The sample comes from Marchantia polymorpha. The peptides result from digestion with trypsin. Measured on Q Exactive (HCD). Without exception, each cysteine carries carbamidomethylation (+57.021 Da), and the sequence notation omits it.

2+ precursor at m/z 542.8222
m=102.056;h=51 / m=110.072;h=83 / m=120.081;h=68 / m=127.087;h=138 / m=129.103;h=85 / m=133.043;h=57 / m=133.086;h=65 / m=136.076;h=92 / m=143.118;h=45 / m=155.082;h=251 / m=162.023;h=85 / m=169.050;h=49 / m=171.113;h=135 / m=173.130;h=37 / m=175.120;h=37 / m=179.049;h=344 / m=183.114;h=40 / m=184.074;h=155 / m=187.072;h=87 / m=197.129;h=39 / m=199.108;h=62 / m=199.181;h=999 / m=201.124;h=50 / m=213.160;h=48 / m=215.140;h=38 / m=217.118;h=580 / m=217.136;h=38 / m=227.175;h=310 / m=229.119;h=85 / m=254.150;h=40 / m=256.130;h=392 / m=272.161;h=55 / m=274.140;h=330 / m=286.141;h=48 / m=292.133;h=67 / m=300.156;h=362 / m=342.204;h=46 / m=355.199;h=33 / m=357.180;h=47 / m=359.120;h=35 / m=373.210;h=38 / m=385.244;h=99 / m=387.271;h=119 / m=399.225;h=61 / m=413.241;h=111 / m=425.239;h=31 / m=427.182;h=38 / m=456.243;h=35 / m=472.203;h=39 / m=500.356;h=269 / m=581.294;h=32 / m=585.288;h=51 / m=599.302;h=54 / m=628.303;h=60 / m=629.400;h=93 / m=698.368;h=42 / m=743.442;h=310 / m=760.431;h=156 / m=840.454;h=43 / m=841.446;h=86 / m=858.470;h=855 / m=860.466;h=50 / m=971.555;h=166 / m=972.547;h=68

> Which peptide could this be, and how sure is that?
LLDNEIRVL (high)

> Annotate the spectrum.
102.056 = immonium E; 199.181 = a2; 201.124 = LD-CO internal; 213.160 = y2-H2O; 227.175 = b2; 229.119 = LD internal; 342.204 = b3; 357.180 = NEI internal; 359.120 = DNE internal; 387.271 = y3; 456.243 = b4; 472.203 = LDNE internal; 500.356 = y4; 585.288 = b5; 629.400 = y5; 698.368 = b6; 743.442 = y6; 840.454 = y7-H2O; 841.446 = y7-NH3; 858.470 = y7; 971.555 = y8

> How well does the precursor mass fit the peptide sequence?
Calculated m/z 542.8217 implies an error of +1.0 ppm.